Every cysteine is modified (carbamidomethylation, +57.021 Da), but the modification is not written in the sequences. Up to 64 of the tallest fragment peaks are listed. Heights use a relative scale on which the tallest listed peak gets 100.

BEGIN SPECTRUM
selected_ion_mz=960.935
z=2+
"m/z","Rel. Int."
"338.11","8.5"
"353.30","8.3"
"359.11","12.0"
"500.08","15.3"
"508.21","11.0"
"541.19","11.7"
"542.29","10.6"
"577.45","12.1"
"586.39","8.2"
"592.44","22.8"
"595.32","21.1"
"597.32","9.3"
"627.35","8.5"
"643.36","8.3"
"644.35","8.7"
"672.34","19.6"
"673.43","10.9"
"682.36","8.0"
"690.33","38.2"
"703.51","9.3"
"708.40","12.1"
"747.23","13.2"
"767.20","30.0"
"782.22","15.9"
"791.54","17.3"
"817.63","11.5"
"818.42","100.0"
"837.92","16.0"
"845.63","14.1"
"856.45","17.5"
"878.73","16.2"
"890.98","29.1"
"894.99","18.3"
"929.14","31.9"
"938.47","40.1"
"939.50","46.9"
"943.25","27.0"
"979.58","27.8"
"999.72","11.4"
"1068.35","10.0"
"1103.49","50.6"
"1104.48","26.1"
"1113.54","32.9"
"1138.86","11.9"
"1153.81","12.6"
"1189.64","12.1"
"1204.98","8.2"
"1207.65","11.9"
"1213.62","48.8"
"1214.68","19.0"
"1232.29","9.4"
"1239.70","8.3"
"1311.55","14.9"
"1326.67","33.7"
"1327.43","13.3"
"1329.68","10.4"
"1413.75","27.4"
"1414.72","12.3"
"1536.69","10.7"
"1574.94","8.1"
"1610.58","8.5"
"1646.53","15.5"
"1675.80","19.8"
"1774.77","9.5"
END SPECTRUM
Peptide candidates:
1) (+26)-DDNHSLTFFPESTEQK [very weak]
Observed mass: 1919.855 Da
Fragment ions: 592.44 y5, 818.42 y7, 1213.62 y10, 1326.67 y11, 1413.75 y12, 508.21 b4, 595.32 b5, 708.40 b6, 1103.49 b9, 1329.68 b11, 1774.77 b15, 690.33 b6-H2O, 938.47 b8-H2O, 939.50 b8-NH3, 1311.55 b11-H2O, 1104.48 b9 M+1, 1214.68 y10 M+1, 1414.72 y12 M+1

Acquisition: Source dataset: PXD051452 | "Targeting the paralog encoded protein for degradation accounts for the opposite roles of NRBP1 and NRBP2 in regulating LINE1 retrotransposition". The sample comes from Homo sapiens. Sample conditions: strain: MCF-7; material: cells; extract: immunoprecipitate, in-gel trypsin digest. enzyme=trypsin. Fragment masses are of low resolution, good to about 0.5 m/z.